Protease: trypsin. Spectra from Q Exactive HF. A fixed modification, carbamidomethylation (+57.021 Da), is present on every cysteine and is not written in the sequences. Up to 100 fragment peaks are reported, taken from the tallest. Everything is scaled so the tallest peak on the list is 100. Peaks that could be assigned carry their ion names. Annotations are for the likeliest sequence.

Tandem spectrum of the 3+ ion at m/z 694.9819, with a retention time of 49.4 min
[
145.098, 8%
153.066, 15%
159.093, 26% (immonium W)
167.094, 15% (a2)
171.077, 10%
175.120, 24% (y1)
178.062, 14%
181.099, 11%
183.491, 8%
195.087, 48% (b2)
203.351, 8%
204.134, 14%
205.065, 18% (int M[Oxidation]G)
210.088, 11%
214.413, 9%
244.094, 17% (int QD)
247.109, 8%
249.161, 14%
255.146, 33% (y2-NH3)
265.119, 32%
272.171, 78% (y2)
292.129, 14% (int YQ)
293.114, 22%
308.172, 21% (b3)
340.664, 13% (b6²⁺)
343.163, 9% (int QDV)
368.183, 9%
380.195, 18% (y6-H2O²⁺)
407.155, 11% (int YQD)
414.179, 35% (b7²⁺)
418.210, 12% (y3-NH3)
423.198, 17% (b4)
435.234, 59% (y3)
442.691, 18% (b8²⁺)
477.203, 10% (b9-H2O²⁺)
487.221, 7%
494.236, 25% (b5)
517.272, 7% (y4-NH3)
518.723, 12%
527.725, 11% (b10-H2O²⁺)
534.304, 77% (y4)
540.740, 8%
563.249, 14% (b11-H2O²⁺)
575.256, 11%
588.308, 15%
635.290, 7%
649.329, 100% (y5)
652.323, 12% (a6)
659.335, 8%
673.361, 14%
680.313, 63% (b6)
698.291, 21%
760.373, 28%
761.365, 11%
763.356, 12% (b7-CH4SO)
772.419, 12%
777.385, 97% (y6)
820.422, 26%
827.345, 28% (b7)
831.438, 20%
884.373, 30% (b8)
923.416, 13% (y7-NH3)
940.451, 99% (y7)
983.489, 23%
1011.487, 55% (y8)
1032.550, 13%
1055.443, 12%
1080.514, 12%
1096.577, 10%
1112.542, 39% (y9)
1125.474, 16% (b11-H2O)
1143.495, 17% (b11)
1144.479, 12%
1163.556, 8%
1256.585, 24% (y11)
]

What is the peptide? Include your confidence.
{"GHLDAWM[Oxidation]GSTAYQDVYPR": "99%"}

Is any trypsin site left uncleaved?
No.

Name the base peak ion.
m/z 649.329 corresponds to y5, i.e. the last 5 residues (DVYPR), charge 1+.

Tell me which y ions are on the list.
y1, y2, y3, y4, y5, y6, y7, y8, y9 and y11.

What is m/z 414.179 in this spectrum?
m/z 414.179 is identified as b7²⁺, representing the first 7 residues (GHLDAWM), charge 2+.